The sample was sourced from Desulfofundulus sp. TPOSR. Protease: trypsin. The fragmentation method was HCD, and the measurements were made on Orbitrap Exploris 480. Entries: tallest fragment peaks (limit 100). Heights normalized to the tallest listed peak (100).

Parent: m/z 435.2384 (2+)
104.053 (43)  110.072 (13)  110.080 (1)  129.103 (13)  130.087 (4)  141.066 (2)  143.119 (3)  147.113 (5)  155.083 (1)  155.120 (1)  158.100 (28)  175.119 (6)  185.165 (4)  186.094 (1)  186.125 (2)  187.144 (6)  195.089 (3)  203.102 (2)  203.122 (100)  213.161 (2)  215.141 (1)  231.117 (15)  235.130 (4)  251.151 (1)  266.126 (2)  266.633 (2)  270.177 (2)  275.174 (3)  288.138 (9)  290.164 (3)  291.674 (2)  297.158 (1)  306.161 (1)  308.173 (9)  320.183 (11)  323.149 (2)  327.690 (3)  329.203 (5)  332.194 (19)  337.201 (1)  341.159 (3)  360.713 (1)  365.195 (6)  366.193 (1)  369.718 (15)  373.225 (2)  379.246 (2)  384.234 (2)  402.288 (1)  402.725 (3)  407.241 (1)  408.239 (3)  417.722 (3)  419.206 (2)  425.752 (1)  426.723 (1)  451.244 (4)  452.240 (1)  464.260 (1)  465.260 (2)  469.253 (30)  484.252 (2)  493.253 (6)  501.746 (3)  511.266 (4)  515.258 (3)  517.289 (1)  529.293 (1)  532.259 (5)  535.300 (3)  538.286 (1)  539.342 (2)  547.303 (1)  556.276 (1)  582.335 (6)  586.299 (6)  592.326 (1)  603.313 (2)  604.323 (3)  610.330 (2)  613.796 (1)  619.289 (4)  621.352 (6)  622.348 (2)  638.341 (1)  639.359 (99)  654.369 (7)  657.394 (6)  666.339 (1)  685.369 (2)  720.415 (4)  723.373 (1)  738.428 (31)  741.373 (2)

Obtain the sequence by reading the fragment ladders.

Since the precursor at m/z 435.2384 has charge 2+, its neutral mass is 868.462 Da.

y ions, from the C-terminus, starting at water plus a proton (19.018):
y1 147.113: +128.095 = K
y(n) 275.174: +128.061 = possibly Q, or A + G (order not shown)
y(n) 332.194: +57.020 = G
y(n) 469.253: +137.059 = H
y(n) 582.335: +113.082 = L/I
y(n) 639.359: +57.024 = G
y(n) 738.428: +99.069 = V
How far from the last y ion to MH+? 131.04 = M

Start at 1.007 (a proton) and follow the b series from the N-terminus:
b2 231.117: +230.110 = possibly E + T, or M + V (order not shown)
b3 288.138: +57.021 = G
b5 538.286: +250.148 = possibly H + L/I (order not shown)
b(n) 666.339: +128.053 = possibly Q, or A + G (order not shown)
Delta mass, final b ion to full peptide (MH+ minus water): 185.12 = possibly G + K (order not shown)

Across the two ladders, b 666.339 to the complement of y 275.174: 71.04 = A
Across the two ladders, b 666.339 to the complement of y 147.113: 57.02 = G

Result: MVGLHGAGK, 868.459 Da (calculated). Telling L from I takes more than these masses.

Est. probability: 99%
Assigned peaks: 147.11 y1, 275.17 y3, 332.19 y4, 469.25 y5, 235.13 y5^2, 582.34 y6, 291.67 y6^2, 639.36 y7, 320.18 y7^2, 738.43 y8, 369.72 y8^2, 231.12 b2, 288.14 b3, 538.29 b5, 666.34 b7, 129.10 y1-H2O, 130.09 y1-NH3, 186.13 y2-H2O, 203.12 a2, 426.72 parent-NH3^2, 195.09 int HG, 251.15 int LH, 266.13 int HGA, 308.17 int GLH, 323.15 int HGAG, 365.20 int GLHG, 407.24 int VGLH, 104.05 imm(M), 110.07 imm(H)